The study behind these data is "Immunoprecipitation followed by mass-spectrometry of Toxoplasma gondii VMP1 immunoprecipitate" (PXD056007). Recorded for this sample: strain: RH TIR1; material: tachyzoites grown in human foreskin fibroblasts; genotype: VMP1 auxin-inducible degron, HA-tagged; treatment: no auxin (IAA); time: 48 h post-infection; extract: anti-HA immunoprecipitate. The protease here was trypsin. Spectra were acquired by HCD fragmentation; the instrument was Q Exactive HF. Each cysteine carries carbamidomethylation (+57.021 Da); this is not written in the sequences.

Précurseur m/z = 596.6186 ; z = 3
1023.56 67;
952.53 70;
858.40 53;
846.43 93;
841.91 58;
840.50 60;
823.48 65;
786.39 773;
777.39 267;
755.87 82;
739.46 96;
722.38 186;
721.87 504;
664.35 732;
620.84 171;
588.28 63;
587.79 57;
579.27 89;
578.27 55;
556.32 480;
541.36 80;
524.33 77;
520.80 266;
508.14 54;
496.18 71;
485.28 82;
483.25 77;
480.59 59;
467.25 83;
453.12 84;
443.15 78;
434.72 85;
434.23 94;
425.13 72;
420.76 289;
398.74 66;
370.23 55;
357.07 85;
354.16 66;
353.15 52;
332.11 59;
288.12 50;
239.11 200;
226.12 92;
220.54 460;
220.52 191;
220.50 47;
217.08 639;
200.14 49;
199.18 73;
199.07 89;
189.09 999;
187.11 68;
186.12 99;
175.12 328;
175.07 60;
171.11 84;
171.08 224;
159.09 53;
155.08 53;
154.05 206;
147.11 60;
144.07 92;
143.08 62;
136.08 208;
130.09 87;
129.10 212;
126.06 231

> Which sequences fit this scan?
SEEDSEAAETPTPLRR
Match probability: 0.99

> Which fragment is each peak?
143.08 = internal AA, 175.12 = y1, 189.09 = a2, 199.07 = b2-18, 217.08 = b2, 288.12 = internal SEA, 332.11 = internal EDS, 370.23 = y6^2, 420.76 = y7^2, 443.15 = b4-18, 485.28 = y8^2, 520.80 = y9^2, 524.33 = y4-17, 541.36 = y4, 556.32 = y10^2, 620.84 = y11^2, 664.35 = y12^2, 721.87 = y13^2, 739.46 = y6, 777.39 = y14-18^2, 786.39 = y14^2, 823.48 = y7-17, 840.50 = y7, 841.91 = y15-18^2, 952.53 = y8-17, 1023.56 = y9-17

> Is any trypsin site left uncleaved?
It contains 1, located after R15.